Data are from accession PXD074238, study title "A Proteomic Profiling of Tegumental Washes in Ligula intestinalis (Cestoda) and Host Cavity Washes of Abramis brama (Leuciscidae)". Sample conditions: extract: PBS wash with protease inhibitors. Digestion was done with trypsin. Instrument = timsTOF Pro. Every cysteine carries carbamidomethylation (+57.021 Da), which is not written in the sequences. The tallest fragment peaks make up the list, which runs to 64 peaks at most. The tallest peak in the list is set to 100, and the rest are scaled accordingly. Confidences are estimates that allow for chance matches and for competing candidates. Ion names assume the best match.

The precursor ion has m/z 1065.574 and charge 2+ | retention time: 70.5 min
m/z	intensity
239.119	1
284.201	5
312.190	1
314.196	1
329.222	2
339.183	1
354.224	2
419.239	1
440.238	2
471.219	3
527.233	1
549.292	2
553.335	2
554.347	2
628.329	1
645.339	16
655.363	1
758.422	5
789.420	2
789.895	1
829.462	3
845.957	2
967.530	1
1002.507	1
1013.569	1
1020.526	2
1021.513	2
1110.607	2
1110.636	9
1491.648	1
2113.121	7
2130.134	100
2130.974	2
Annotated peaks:
m/z 419.239: y3 +LMR
m/z 645.339: y5 +PE
m/z 758.422: y6 +I
m/z 829.462: y7 +A
m/z 1013.569: y9 +AL
m/z 1110.636: y10 +P
m/z 789.420: y14²⁺
m/z 845.957: y15²⁺ +L
m/z 312.190: b3 +[Formyl]-VAI
m/z 553.335: b5 +QL
m/z 1020.526: b9
m/z 1002.507: b9-H2O
m/z 284.201: a3
m/z 2130.134: precursor
m/z 471.219: internal-QLND
Proposed peptide: [Formyl]-VAIQLNDTHPALAIPELMR (strong)
Mods: formylation on the N-terminus
Theoretical neutral mass: 2129.1303 Da
Share of listed intensity explained: 82%
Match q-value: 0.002
Stretches of unproven order: V1-I3, N6-H9, A11-L12, P15-E16, L17-R19